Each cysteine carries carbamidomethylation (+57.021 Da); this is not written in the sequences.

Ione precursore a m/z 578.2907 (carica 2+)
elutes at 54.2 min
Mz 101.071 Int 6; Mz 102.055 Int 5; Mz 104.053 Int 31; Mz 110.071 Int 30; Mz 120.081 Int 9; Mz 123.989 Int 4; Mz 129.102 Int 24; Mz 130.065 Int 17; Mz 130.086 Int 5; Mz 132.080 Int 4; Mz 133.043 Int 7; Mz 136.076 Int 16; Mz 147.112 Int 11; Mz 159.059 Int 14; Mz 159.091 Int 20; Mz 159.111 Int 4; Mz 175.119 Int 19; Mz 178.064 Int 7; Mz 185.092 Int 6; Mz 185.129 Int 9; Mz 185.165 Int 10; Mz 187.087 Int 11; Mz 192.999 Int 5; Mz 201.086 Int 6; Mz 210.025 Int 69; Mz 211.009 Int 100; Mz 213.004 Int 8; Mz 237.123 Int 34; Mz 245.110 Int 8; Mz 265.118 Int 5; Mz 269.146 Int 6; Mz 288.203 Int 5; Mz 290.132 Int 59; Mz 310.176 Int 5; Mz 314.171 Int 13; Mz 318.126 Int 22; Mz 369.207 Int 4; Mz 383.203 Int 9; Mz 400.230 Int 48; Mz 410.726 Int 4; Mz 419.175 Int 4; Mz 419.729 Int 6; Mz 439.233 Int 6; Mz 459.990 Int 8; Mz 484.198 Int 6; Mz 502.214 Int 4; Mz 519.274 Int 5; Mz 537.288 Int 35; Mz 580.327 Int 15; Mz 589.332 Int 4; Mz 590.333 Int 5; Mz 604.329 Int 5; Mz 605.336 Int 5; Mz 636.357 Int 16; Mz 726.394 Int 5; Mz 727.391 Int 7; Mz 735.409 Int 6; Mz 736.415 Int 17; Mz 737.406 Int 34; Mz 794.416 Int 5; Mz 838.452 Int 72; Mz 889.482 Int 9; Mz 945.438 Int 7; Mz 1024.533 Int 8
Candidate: MWTTVHPGAR (very strong)
Elemental formula: C51H78N16O13S
Calculated mass: 1154.5655 Da
Bonds covered: 7 of 9
Residues whose order the peaks leave open: P7-A9
Peaks accounted for: 175.119 -> y1, 400.230 -> y4, 537.288 -> y5, 269.146 -> y5^2+, 636.357 -> y6, 737.406 -> y7, 369.207 -> y7^2+, 838.452 -> y8, 419.729 -> y8^2+, 1024.533 -> y9, 318.126 -> b2, 419.175 -> b3, 383.203 -> y4-NH3, 410.726 -> y8-H2O^2+, 502.214 -> b4-H2O, 290.132 -> a2, 439.233 -> internal TTVH, 104.053 -> Imm-M, 110.071 -> Imm-H, 159.091 -> Imm-W

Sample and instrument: The sample comes from Homo sapiens. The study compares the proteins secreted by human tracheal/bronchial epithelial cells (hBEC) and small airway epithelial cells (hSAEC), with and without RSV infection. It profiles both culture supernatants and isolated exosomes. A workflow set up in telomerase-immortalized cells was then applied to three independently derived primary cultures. Proteins were cut into peptides with trypsin. Spectra were acquired by HCD fragmentation.